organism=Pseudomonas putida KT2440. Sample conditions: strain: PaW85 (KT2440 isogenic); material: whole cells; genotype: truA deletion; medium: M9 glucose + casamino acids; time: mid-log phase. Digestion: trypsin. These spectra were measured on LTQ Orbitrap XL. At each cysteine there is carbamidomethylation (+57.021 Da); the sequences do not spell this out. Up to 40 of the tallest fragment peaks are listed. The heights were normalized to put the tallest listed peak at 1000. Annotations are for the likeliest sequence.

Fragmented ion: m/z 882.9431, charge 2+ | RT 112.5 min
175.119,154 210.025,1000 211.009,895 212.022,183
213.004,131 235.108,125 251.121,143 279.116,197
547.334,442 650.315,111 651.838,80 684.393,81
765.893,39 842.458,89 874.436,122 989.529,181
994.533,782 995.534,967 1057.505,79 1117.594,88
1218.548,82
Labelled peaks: 175.119: y_1 | 235.108: b_2 | 547.334: y_4 | 651.838: y_11^2 | 684.393: y_5 | 765.893: y_13^2 | 842.458: y_7 | 874.436: precursor-17^2 | 989.529: y_8 | 1117.594: y_9 | 1218.548: b_11
ID: YALDNAQFSAHPFKR 99%
Mods: none | Molecular formula: C81H117N23O22 | Matched intensity: 25% | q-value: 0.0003 | Protein match: dihydrouracil dehydrogenase (NAD(+)) (pydX, Q88FQ1) | Residues: 121-135 | Protein's organism: Pseudomonas putida | Precursor neutral mass: 1763.872 Da | Residues whose order the peaks leave open: Y1-A2, L3-D4, N5-A6, S9-A10, P12-K14